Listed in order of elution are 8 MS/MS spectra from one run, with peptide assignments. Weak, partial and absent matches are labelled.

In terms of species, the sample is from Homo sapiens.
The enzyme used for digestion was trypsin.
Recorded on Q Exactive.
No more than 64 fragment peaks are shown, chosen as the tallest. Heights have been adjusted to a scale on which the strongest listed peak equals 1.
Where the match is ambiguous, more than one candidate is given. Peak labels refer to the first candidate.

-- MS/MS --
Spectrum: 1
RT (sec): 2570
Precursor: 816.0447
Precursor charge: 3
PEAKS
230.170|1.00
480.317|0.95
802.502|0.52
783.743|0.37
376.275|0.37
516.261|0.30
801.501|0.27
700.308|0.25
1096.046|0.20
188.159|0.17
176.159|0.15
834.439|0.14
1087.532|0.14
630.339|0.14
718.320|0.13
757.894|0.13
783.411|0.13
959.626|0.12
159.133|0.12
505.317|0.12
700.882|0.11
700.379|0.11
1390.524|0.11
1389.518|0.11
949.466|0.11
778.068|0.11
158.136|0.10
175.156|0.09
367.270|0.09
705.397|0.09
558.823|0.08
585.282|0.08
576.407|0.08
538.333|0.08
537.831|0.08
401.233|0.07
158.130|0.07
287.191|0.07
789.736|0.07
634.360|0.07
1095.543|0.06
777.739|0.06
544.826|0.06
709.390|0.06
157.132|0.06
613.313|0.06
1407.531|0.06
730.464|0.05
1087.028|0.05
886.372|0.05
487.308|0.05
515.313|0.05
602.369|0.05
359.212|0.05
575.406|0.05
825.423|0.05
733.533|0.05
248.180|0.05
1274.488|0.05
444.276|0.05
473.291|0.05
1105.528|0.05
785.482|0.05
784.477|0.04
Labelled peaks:
y1: 376.275
y2: 733.533
y2²⁺: 367.270
y4: 959.626
y4²⁺: 480.317
y5²⁺: 537.831
b1: 287.191
b2: 401.233
b3: 516.261
b5: 718.320
b4-H2O: 585.282
b5-H2O: 700.308
b7-H2O: 886.372
b11-H3PO4: 1274.488
b12-H3PO4: 1389.518
intact tag: 230.170
y5²⁺ M+1: 538.333
b12-H3PO4 M+1: 1390.524
Putative IDs: {"(tmt)-GNDSDGEGES(ph)DDPEK(tmt)K(tmt)": "tentative", "(tmt)-GNDS(ph)DGEGESDDPEK(tmt)K(tmt)": "tentative"}
The doubt is over which residue is modified.
Protein: Vacuolar protein sorting-associated protein 4B (VPS4B, O75351)

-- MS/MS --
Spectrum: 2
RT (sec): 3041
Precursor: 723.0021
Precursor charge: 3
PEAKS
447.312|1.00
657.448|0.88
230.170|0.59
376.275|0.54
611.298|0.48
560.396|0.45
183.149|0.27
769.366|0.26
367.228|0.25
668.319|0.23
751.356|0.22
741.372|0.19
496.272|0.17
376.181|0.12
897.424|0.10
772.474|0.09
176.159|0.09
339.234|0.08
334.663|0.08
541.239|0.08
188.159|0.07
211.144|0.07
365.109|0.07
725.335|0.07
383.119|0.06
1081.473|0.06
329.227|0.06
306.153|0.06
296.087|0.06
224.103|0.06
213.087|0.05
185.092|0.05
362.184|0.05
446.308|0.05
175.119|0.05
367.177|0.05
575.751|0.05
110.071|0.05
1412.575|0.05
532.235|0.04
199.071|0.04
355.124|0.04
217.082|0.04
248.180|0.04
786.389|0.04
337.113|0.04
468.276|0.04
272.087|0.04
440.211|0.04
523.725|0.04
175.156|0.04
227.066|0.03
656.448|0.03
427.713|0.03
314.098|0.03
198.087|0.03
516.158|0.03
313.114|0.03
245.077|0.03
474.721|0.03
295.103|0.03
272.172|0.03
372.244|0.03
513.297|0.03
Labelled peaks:
y1: 376.275
y2: 447.312
y3: 560.396
y4: 657.448
y4²⁺: 329.227
y5: 772.474
b1: 367.228
b2: 496.272
b3: 611.298
b3²⁺: 306.153
b4: 668.319
b4²⁺: 334.663
b5: 769.366
b6: 897.424
b5-H2O: 751.356
b5-H2O²⁺: 376.181
b6-H2O²⁺: 440.211
b8-H3PO4: 1081.473
b8-H3PO4²⁺: 541.239
b11-H3PO4: 1412.575
a1: 339.234
a2: 468.276
a5: 741.372
int PL-CO: 183.149
int DP-CO: 185.092
int SE-H2O: 199.071
int PL: 211.144
int DP: 213.087
int SE: 217.082
int ED-H2O: 227.066
int ED: 245.077
immonium H: 110.071
intact tag: 230.170
Putative IDs: {"(tmt)-HEDGTQS(ph)DSEDPLAK(tmt)": "leaning", "(tmt)-HEDGT(ph)QSDSEDPLAK(tmt)": "doubtful"}
The doubt is over which residue is modified.
Protein: Centrosomal protein of 170 kDa protein B (CEP170B, Q9Y4F5)

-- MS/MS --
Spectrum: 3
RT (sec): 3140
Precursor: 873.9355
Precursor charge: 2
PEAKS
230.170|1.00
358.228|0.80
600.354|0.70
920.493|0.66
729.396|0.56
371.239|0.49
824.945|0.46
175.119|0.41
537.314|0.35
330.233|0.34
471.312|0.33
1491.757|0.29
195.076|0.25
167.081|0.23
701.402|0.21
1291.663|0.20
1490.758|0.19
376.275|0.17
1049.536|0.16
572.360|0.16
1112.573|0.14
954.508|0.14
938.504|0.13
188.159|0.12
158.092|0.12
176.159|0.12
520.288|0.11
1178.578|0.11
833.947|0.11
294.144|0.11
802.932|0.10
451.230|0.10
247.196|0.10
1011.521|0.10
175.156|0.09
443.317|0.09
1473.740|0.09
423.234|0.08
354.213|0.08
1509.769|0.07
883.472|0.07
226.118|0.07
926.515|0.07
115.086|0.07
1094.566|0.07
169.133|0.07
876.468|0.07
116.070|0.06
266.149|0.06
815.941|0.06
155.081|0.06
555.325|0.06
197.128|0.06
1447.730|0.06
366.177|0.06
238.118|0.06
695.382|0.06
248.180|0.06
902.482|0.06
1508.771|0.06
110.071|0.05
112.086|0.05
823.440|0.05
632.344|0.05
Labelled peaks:
y1: 175.119
y3: 371.239
b1: 358.228
b2: 471.312
b3: 600.354
b4: 729.396
b6: 883.472
b7: 954.508
b8: 1011.521
b9: 1112.573
y1-NH3: 158.092
y3-NH3: 354.213
y5-H3PO4: 537.314
y7-H3PO4: 695.382
y9-H3PO4: 823.440
y10-H3PO4: 920.493
y11-H3PO4: 1049.536
y12-H3PO4: 1178.578
y13-H3PO4: 1291.663
b9-H2O: 1094.566
a1: 330.233
a2: 443.317
a3: 572.360
a4: 701.402
a7: 926.515
precursor-H3PO4²⁺: 824.945
int PG: 155.081
int PV-CO: 169.133
int PV: 197.128
int PGA: 226.118
immonium R-NH3: 112.086
intact tag: 230.170
Putative IDs: {"(tmt)-QLEEPGAGTPS(ph)PVR": "fairly confident"}

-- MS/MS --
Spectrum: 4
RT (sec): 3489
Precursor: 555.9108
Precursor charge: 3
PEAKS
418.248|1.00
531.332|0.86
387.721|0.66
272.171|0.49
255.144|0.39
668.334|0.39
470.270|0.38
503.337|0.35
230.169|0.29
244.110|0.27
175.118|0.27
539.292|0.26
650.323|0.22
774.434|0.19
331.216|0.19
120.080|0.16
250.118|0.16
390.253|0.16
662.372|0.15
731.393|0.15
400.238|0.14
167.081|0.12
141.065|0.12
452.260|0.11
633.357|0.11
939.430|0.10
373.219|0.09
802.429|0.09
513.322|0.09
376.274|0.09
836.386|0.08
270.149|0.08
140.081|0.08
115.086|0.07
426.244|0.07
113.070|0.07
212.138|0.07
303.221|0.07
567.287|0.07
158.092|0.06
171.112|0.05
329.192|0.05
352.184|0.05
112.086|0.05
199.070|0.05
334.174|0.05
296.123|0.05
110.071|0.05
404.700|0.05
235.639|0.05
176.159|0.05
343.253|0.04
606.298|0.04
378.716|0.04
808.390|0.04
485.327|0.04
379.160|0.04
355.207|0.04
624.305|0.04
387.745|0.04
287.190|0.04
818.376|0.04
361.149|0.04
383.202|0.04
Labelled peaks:
y1: 175.118
y2: 272.171
y3: 373.219
y4: 470.270
y4²⁺: 235.639
b1: 331.216
b2: 418.248
b3: 531.332
b4: 662.372
y1-NH3: 158.092
y2-NH3: 255.144
y3-H2O: 355.207
y4-H2O: 452.260
y5-H3PO4: 539.292
y5-H3PO4²⁺: 270.149
y6-H3PO4: 668.334
b2-H2O: 400.238
b3-H2O: 513.322
b5-H3PO4: 731.393
b6-H3PO4: 802.429
a1: 303.221
a2: 390.253
a3: 503.337
immonium R-NH3: 112.086
intact tag: 230.169
Putative IDs: {"(tmt)-TSLMS(ph)AES(ph)PTPR": "confident"}
Protein: Presenilin-2 (PSEN2, P49810)

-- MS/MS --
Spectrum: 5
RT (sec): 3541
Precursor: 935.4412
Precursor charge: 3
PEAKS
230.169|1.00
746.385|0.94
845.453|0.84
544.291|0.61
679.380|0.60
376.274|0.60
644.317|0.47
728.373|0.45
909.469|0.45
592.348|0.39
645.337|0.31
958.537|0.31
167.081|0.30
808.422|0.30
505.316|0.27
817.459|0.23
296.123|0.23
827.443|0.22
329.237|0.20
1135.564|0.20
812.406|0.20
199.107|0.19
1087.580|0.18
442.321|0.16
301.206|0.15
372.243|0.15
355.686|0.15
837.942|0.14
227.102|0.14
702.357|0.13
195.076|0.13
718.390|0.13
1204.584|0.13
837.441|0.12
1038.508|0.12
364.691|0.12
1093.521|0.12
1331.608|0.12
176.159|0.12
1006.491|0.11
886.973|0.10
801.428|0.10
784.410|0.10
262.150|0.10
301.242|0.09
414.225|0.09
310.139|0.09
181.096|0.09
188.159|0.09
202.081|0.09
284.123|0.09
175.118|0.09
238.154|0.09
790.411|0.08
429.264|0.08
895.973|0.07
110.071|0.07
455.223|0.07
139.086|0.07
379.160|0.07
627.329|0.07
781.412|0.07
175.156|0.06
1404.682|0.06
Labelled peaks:
y1: 376.274
y2: 505.316
y3: 592.348
y4: 679.380
y5: 808.422
y6: 909.469
y7: 1038.508
y8: 1135.564
b1: 301.206
b2: 372.243
b3: 429.264
b4: 544.291
b5: 645.337
b6: 746.385
b7: 845.453
b8: 958.537
b9: 1087.580
y5-H2O: 790.411
y9-H3PO4: 1204.584
b5-H2O: 627.329
b6-H2O: 728.373
b7-H2O: 827.443
a6: 718.390
a7: 817.459
int PE-CO: 199.107
int NS: 202.081
int PE: 227.102
intact tag: 230.169
Putative IDs: {"(tmt)-AAGDTTVIENSDVS(ph)PETESSEK(tmt)": "fairly confident", "(tmt)-AAGDTTVIENS(ph)DVSPETESSEK(tmt)": "doubtful"}
The doubt is over which residue is modified.
Protein: Kinectin (KTN1, Q86UP2)

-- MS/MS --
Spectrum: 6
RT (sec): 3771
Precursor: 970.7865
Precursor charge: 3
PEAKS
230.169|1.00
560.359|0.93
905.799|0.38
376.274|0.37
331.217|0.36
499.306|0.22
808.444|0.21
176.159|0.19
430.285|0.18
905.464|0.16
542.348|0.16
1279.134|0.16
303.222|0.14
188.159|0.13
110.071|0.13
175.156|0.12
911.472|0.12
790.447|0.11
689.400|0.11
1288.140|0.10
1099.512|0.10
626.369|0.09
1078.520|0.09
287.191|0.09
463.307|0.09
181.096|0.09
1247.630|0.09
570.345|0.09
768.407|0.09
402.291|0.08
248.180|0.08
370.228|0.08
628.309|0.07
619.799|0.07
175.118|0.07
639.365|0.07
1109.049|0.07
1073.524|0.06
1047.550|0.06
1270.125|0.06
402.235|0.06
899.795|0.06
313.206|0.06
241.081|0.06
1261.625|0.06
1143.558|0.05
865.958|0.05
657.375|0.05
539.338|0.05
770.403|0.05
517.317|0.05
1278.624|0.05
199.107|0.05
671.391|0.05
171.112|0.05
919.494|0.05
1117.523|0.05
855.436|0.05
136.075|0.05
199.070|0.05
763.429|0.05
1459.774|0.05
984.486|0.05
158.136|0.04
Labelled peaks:
y1: 376.274
y2: 463.307
y3: 560.359
y4: 689.400
y5: 790.447
y6: 919.494
y7: 1047.550
y9: 1247.630
y11: 1459.774
y12²⁺: 808.444
y13²⁺: 865.958
b1: 331.217
b2: 430.285
b3: 517.317
y3-H2O: 542.348
y4-H2O: 671.391
b3-H2O: 499.306
b4-H2O: 570.345
b5-H3PO4: 657.375
a1: 303.222
a2: 402.291
int VA: 171.112
intact tag: 230.169
Putative IDs: {"(tmt)-TVSAS(ph)ES(ph)EDRLVAEQETEPSK(tmt)": "leaning", "(tmt)-TVS(ph)ASES(ph)EDRLVAEQETEPSK(tmt)": "doubtful"}
The doubt is over which residue is modified.
Protein: Cell cycle progression protein 1 (CCPG1, Q9ULG6)

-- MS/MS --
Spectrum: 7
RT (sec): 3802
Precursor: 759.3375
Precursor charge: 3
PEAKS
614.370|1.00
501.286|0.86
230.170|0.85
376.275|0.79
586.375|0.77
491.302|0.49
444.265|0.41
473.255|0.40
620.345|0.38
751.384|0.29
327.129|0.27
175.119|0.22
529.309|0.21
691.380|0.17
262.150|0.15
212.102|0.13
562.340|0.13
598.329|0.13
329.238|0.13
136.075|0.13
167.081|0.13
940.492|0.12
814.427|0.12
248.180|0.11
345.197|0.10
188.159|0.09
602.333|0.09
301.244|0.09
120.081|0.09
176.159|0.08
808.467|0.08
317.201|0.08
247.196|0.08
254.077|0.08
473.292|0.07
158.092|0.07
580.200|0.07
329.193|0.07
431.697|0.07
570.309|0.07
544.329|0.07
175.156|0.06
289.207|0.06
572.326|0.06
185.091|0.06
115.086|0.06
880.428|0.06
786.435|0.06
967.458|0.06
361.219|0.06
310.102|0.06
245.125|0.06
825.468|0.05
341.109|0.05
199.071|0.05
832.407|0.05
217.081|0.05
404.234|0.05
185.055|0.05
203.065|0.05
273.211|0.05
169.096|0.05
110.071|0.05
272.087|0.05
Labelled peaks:
y1: 376.275
y2: 491.302
y3: 620.345
y4: 751.384
y5: 880.428
y6: 967.458
b1: 329.238
b2: 444.265
b3: 501.286
b4: 614.370
b6: 825.468
b7: 940.492
y3-H2O: 602.333
a1: 301.244
a3: 473.292
a4: 586.375
int SD-H2O: 185.055
int SE-H2O: 199.071
int SD: 203.065
int PN: 212.102
int SE: 217.081
int PND: 327.129
intact tag: 230.170
Putative IDs: {"(tmt)-VDGIPNDS(ph)SDSEMEDK(tmt)": "tentative", "(tmt)-VDGIPNDSS(ph)DSEMEDK(tmt)": "tentative"}
The doubt is over which residue is modified.
Protein: 3'-5' RNA helicase YTHDC2 (YTHDC2, Q9H6S0)

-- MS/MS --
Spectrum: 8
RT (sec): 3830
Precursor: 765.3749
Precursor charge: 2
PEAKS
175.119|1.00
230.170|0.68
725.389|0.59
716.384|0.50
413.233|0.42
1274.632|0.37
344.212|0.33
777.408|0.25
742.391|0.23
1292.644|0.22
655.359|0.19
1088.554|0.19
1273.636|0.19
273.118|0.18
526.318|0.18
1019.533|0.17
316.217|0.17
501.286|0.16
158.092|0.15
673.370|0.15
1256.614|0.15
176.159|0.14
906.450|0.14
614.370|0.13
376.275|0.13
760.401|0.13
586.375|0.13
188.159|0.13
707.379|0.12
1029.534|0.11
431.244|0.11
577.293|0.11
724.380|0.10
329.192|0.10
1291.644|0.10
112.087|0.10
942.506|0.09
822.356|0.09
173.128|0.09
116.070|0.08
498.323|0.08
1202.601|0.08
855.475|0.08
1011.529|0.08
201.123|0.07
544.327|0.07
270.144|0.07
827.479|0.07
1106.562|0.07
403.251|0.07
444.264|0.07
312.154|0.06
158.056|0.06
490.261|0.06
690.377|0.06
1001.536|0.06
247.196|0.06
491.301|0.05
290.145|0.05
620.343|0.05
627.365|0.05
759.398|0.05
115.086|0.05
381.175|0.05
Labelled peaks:
y1: 175.119
y2: 290.145
y4: 490.261
y5: 577.293
y6: 690.377
y7: 777.408
y8: 906.450
y9: 1019.533
b1: 344.212
y1-NH3: 158.092
y2-NH3: 273.118
y7-H2O: 759.398
y10-H3PO4: 1088.554
b2-H3PO4: 413.233
b3-H3PO4: 526.318
b4-H3PO4: 655.359
b5-H3PO4: 742.391
b5-H2O: 822.356
b6-H3PO4: 855.475
b7-H3PO4: 942.506
b8-H3PO4: 1029.534
a1: 316.217
precursor-H3PO4²⁺: 716.384
int SI-CO: 173.128
int SI: 201.123
immonium R-NH3: 112.087
intact tag: 230.170
Putative IDs: {"(tmt)-NS(ph)LESISSIDR": "confident"}
Protein: Protein scribble homolog (SCRIB, Q14160)